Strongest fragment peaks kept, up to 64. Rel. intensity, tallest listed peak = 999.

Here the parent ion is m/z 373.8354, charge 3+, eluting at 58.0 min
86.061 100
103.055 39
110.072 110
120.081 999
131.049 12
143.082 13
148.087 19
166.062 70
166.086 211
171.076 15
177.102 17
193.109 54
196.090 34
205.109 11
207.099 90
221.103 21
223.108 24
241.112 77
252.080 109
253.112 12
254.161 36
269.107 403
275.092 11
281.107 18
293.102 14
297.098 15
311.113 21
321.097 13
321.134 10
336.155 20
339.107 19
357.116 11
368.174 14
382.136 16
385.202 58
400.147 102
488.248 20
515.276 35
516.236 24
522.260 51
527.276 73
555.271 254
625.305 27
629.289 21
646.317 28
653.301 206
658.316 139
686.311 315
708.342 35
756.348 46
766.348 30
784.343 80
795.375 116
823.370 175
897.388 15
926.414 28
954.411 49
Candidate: MHMPRMP[Oxidation]GF
Chance of being right: 75%
Could also be: MHMPRM[Oxidation]PGF (confidence 25%)
Localization is not certain.
Protein: Enamelin (ENAM, Q9NRM1); Organism: Homo sapiens; Measured neutral mass: 1118.484 Da
Peak identities (first sequence):
- y1 +F, 166.086
- y2 +G, 223.108
- y3 +P[Oxidation], 336.155
- b2 +MH, 269.107
- b3 +M, 400.147
- b5 +PR, 653.301
- b6 +M, 784.343
- b7 +P[Oxidation], 897.388
- b8 +G, 954.411
- b3-H2O, 382.136
- a2, 241.112
- a5, 625.305
- a6, 756.348
- a8, 926.414
- internal-P[Oxidation]G-CO, 143.082
- internal-P[Oxidation]G, 171.076
- internal-PR, 254.161
- internal-MPR, 385.202
- internal-HMPR, 522.260
- internal-PRMP[Oxidation]G, 555.271
- immonium H, 110.072
- immonium F, 120.081

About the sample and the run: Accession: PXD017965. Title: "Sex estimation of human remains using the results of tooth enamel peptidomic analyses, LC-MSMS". Species of origin: Homo sapiens. Experimental condition: material: tooth enamel (archaeological remains). There was no protease digestion in this experiment. The peptides were measured on Q Exactive.